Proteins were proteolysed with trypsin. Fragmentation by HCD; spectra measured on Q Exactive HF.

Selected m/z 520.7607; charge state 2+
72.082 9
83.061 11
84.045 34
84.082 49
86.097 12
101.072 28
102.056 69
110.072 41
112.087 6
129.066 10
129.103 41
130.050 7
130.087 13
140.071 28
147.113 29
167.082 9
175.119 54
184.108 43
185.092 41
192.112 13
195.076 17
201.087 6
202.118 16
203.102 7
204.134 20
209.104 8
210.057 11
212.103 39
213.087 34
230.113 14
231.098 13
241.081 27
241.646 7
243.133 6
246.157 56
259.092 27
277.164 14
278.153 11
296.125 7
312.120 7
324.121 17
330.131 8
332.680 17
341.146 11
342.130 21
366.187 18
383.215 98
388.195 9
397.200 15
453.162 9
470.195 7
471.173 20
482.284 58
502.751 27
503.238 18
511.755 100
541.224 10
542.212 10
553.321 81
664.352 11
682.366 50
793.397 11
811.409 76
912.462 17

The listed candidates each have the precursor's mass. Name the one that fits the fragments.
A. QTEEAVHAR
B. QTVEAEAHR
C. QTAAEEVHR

QTEEAVHAR, candidate A.

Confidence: 99%
Fragment ions: 511.755 precursor-18^2+ | 383.215 y3 | 553.321 y5 | 811.409 y7 | 102.056 Imm-E | 482.284 y4 | 246.157 y2 | 175.119 y1 | 682.366 y6 | 110.072 Imm-H | 212.103 b2-18 | 213.087 b2-17 | 84.045 Imm-E-18 | 101.072 a1 | 241.081 internal EE-18 | 259.092 internal EE | 342.130 b3-17 | 471.173 b4-17 | 366.187 y3-17 | 912.462 y8 | 332.680 y6-18^2+ | 202.118 a2 | 397.200 y7-18^2+ | 230.113 b2 | 277.164 y5^2+ | 231.098 internal TE | 793.397 y7-18 | 664.352 y6-18 | 341.146 b3-18 | 541.224 b5-18 | 542.212 b5-17 | 72.082 Imm-V | 330.131 internal EEA | 209.104 internal HA | 312.120 internal EEA-18 | 203.102 internal TE-28 | 241.646 y4^2+ | 201.087 internal EA | 112.087 Imm-R-17